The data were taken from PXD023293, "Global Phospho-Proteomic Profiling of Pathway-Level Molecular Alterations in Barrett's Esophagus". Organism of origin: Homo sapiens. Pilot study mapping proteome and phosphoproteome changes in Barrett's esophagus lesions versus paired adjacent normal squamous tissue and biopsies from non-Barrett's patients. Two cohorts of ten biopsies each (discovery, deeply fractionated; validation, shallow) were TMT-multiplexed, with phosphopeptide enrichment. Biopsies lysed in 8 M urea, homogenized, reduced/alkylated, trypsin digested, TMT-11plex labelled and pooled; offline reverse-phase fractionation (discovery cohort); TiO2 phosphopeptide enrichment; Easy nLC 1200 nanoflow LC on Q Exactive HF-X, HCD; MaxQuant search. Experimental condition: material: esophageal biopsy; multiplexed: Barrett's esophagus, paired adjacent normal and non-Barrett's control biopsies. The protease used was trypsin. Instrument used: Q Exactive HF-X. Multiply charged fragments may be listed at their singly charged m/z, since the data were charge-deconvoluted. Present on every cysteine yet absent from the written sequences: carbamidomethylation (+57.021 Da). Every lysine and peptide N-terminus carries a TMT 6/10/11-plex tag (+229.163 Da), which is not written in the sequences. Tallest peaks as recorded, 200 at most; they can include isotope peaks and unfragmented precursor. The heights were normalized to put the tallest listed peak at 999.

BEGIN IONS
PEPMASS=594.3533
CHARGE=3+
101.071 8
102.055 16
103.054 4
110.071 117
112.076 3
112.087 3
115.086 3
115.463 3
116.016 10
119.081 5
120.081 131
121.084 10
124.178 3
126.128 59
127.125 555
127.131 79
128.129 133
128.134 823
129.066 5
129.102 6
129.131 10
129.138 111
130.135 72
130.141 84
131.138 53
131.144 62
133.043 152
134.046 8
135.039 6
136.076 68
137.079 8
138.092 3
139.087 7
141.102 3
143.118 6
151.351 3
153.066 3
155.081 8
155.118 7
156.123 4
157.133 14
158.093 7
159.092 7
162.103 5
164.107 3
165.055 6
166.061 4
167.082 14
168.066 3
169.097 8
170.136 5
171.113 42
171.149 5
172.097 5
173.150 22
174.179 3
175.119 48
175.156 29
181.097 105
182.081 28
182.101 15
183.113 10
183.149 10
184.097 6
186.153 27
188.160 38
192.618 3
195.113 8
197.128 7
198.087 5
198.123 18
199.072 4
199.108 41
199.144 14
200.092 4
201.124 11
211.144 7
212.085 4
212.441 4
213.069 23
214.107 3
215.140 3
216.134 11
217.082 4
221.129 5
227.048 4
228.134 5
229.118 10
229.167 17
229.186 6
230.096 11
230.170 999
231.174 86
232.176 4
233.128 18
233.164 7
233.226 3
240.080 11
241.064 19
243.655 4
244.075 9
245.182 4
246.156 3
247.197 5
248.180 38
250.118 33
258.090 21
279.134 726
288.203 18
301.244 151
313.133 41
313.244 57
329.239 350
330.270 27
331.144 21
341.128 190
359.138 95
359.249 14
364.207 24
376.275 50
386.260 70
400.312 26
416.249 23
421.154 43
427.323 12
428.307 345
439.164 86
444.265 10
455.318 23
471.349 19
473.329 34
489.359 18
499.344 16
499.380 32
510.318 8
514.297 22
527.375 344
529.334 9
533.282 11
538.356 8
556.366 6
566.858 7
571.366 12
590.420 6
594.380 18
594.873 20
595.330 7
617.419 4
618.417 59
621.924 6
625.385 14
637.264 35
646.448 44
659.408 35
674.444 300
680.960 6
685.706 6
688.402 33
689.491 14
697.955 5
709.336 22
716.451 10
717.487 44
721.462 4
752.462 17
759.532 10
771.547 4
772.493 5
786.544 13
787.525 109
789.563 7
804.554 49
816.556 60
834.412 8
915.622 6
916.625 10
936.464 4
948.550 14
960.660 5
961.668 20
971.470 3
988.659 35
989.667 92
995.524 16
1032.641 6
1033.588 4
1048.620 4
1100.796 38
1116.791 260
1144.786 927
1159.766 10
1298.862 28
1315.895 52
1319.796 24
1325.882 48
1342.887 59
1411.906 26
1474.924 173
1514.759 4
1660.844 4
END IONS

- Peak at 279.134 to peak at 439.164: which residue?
  The gap amounts to 160.030; the matching residue is cysteine (C) with carbamidomethylation at residue mass 160.031.

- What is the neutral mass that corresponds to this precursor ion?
  Neutral mass = 3 × (m/z − 1.00728) = 1780.038 Da.

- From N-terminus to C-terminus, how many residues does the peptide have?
  Number of residues: 11.

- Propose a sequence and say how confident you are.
  1) VVVFIKPTCPY [0.99]

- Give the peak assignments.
  230.170,tag ion
1144.786,b6
128.134,reporter
279.134,y2
127.125,reporter
329.239,b1
428.307,b2
527.375,b3
674.444,b4
1116.791,a6
341.128,internal-PTC-H2O
133.043,immonium C(cam)
301.244,a1
128.129,reporter
120.081,immonium F
129.138,reporter
787.525,b5
181.097,internal-PT-H2O
359.138,internal-PTC
231.174,tag ion isotope
439.164,y3
130.141,reporter
127.131,reporter
130.135,reporter
136.076,immonium Y
131.144,reporter
126.128,reporter
1342.887,b8
618.417,internal-FIK
131.138,reporter
646.448,a4
717.487,internal-VFIK
421.154,y3-H2O
171.113,internal-PT-CO
199.108,internal-PT
637.264,y5
499.380,a3
182.081,y1
400.312,a2
455.318,internal-KP
258.090,internal-CP
471.349,internal-IK
182.101,internal-PT-H2O isotope
199.144,internal-VV
427.323,internal-KP-CO
230.096,internal-CP-CO
129.131,reporter
759.532,a5
121.084,immonium F isotope
134.046,immonium C(cam) isotope
137.079,immonium Y isotope
538.356,internal-KPT-H2O
556.366,internal-KPT
171.149,internal-VV-CO
232.176,tag ion 2nd isotope

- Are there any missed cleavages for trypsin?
  It has none.

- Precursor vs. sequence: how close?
  We calculate m/z 594.3527, so the error is +1.0 ppm.

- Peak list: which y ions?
  y1, y2, y3 and y5.